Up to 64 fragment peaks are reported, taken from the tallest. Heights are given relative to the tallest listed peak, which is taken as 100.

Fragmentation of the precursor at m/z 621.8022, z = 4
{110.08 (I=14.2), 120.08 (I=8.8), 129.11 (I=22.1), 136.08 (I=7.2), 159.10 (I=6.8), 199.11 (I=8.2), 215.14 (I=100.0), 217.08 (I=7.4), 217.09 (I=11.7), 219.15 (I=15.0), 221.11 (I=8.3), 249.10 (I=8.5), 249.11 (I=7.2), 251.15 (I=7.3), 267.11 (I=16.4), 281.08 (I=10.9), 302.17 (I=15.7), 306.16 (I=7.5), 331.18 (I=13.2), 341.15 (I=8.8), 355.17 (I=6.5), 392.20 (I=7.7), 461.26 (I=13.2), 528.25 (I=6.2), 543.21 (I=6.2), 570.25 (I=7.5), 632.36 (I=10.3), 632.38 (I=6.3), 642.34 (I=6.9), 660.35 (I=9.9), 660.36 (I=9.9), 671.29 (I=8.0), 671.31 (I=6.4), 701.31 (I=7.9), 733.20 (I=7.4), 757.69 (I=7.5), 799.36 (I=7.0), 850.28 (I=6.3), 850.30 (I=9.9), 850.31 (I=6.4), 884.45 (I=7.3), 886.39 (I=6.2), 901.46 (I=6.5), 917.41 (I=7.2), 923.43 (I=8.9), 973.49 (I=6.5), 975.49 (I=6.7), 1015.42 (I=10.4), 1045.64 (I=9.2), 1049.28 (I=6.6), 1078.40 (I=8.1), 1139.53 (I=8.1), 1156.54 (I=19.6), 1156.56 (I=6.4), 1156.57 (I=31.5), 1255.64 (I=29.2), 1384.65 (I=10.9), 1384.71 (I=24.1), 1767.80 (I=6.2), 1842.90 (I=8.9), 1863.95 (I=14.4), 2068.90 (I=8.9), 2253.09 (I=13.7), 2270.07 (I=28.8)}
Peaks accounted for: 215.14 (y2 +PV) | 302.17 (y3 +S) | 660.35 (b6) | 1156.57 (b9 +YWF) | 1255.64 (b10 +V) | 1384.71 (b11 +E) | 1842.90 (b15) | 2270.07 (b19) | 392.20 (b4-H2O) | 642.34 (b6-H2O) | 2253.09 (b19-NH3) | 632.36 (a6) | 136.08 (imm(Y))
Peptide candidates: {"GSKHLHYWFVESQKDPENSPV": "probable"}
Modified residues: none; Chemical formula: C113H162N30O34; Share of listed intensity explained: 39%; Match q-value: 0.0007; Protein match: Lysosomal protective protein (CTSA, P10619); Observed mass: 2483.180 Da; Stretches of unproven order: G1-H6, Y7-F9, S12-D15, P16-N18, P20-V21

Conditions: The sample under study is from Homo sapiens. The sample: run type: fraction series; strain: IHW09084; material: HLA-homozygous B lymphoblastoid cells; medium: RPMI with 15% fetal bovine serum and sodium pyruvate; extract: HLA-DQ-bound peptides (SPVL3 antibody affinity eluate); fraction: RP-HPLC fraction 21. Enzyme: none (no digestion step). The instrument in this experiment was TripleTOF 5600.